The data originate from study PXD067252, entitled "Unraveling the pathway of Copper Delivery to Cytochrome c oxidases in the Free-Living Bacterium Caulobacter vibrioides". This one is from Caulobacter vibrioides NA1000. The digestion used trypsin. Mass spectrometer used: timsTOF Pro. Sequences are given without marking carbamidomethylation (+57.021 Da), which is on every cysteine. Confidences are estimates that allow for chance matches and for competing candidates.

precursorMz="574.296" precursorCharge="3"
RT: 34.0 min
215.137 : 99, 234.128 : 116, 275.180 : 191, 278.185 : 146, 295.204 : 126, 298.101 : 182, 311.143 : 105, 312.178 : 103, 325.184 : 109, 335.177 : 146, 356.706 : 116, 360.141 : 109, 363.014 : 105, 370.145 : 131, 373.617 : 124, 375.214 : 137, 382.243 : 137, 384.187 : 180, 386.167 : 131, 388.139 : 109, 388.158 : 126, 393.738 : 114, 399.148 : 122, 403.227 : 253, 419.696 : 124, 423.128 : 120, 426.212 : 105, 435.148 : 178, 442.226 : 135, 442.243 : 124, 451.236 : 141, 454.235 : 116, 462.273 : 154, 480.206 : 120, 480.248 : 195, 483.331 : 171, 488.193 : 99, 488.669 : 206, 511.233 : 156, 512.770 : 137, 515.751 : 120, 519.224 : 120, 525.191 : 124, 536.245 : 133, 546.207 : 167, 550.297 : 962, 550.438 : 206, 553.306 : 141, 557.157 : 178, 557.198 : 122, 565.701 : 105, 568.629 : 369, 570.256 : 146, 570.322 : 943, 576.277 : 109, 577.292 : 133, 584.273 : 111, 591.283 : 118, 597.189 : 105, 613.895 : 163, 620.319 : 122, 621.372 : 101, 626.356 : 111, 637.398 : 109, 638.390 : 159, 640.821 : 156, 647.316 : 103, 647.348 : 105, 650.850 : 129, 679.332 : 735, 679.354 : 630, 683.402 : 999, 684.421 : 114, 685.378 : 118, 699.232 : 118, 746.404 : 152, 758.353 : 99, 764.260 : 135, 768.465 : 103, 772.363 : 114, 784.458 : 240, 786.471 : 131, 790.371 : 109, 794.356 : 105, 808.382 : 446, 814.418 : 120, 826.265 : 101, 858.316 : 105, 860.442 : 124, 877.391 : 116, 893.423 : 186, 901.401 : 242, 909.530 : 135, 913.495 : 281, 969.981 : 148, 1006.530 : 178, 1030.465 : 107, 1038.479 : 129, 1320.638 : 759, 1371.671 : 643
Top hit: KLAAGEITEEEFIDR
Certainty: 0.99
Modifications: none
Formula: C75H121N19O27
Calculated monoisotopic mass: 1719.8679 Da
Share of listed intensity explained: 33%
Backbone bonds with an ion: 7 of 14
From protein: D-xylonate dehydratase (xylD, Q9A9Z2)
Taxon: Caulobacter vibrioides
Order not fixed by the main ion series: K1-E6, I13-R15
Annotated peaks: 403.227: y_3; 550.297: y_4; 679.332: y_5; 808.382: y_6; 1038.479: y_8; 576.277: y_9^2; 570.322: b_6; 683.402: b_7; 784.458: b_8; 913.495: b_9; 790.371: y_6-18; 511.233: y_8-17^2; 553.306: b_6-17; 512.770: b_10-18^2; 577.292: b_11-18^2; 568.629: p-17^3; 360.141: TEE internal